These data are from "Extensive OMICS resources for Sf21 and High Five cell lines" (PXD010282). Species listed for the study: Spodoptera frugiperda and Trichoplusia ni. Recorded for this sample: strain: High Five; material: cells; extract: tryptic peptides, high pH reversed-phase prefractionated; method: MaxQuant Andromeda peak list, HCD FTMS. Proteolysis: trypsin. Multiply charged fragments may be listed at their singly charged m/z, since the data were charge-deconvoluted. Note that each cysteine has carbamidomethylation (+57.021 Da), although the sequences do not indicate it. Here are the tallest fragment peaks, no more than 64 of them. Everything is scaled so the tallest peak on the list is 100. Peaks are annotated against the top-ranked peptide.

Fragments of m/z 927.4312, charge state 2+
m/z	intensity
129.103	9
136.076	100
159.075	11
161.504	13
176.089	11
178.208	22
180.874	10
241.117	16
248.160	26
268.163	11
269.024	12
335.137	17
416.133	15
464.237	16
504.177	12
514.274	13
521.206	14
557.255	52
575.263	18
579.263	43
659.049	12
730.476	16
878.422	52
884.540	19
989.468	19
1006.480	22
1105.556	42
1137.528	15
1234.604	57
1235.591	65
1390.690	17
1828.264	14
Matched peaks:
- 129.103: y1-H2O
- 136.076: immonium Y
- 159.075: a2
- 248.160: y2
- 335.137: int(YNG)
- 464.237: y4
- 504.177: b5-NH3
- 521.206: b5
- 579.263: y5
- 878.422: y7
- 989.468: y8-NH3
- 1006.480: y8
- 1105.556: y9
- 1234.604: y10
- 1390.690: y12
Candidate peptides:
1. DAYNGVEVQWLDTDTK, probability 99%
PTMs: none | Molecular formula: C81H120N20O30 | Theoretical neutral mass: 1852.8479 Da | Precursor mass error: -0.0 ppm | Explained intensity: 58% | Cleavages seen: 9 of 15 | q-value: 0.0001 | Source protein: Glypican-6 (LOC113493053, A0A7E5VEE9) | Protein's organism: Trichoplusia ni | Measured neutral mass: 1852.848 Da | Residues whose order the peaks leave open: D1-N4, W10-L11, T13-D14, T15-K16